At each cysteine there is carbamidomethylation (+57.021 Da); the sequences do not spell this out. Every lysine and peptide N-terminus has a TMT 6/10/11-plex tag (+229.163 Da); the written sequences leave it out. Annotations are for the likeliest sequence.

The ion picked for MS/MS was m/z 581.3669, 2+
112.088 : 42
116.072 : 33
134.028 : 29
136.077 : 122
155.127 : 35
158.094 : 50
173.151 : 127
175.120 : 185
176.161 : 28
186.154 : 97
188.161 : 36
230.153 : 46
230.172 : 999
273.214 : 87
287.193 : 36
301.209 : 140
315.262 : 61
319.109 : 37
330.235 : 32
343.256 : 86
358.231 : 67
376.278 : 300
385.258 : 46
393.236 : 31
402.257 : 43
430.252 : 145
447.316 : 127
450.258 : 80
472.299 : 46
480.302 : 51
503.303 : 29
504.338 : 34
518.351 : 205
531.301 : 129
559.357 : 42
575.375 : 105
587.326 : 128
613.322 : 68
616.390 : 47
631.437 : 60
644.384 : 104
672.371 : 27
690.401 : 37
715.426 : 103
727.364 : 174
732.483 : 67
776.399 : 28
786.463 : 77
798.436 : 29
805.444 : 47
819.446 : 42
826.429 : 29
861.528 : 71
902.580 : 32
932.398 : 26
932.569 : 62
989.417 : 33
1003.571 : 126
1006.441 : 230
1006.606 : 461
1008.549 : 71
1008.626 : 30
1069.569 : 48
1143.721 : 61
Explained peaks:
intact tag 230.172
a1 273.214
b1 301.209
y5-NH3^2 358.231
y1 376.278
a2 402.257
b2 430.252
y2 447.316
a3 503.303
y3 518.351
b3 531.301
a4 616.390
y4 631.437
b4 644.384
b5 715.426
y5 732.483
b6 786.463
y6 861.528
Call: AETIAAK
Conf.: confident, 99%
Molecular formula: C46[13C]8H94N10[15N]2O15
Calculated mass: 1160.7171 Da
Precursor mass error: +1.9 ppm
Matched intensity: 46%
Backbone bonds with an ion: 6 of 6
Protein match: ABC-type transporter, periplasmic component: NitT family (H16_A0359, Q0KER1)
Residues: 307-313
Measured neutral mass: 1160.719 Da
Stretches of unproven order: none

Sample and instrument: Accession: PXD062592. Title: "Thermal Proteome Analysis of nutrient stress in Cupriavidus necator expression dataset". Species: Cupriavidus necator H16. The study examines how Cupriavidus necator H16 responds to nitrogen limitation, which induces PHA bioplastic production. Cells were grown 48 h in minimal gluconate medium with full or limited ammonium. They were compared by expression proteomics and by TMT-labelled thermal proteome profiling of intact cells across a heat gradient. Recorded for this sample: strain: H16; material: cells. Digestion of the proteins employed trypsin. The peptides were measured on Q Exactive. Charge deconvolution was applied to those fragments whose charge was readable.